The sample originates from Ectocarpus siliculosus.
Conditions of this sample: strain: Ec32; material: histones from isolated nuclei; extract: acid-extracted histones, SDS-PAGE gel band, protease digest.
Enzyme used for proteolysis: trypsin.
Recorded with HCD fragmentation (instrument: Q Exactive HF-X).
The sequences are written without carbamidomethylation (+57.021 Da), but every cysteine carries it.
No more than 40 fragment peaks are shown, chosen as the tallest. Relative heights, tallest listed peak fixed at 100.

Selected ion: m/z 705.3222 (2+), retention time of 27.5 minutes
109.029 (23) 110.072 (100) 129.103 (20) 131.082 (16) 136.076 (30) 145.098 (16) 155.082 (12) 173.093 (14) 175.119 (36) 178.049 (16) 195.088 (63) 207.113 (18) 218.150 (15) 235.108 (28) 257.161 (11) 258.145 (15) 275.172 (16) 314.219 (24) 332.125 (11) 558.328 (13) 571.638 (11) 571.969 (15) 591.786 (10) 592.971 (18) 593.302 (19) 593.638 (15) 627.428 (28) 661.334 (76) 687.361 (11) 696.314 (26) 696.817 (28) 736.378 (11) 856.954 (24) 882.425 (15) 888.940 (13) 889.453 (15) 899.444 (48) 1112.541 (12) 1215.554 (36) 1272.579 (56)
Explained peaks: [(175.12, "y1"), (736.38, "y6"), (899.44, "y7"), (1215.55, "y10"), (1272.58, "y11"), (195.09, "b2"), (257.16, "y2-17"), (882.43, "y7-17"), (696.31, "prec-18^2+"), (696.82, "prec-17^2+"), (110.07, "H immonium"), (136.08, "Y immonium")]
Sequences that fit:
#1 HGGCVYNQGYVR	highly likely
Modified residues: only the fixed ones | Formula: C60H88N20O18S | Error: -0.5 ppm | Backbone bonds with an ion: 5 of 11 | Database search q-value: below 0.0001 | From protein: Adhesin-like protein (Esi_0238_0014, D7FSQ1) | Position in protein: 148-159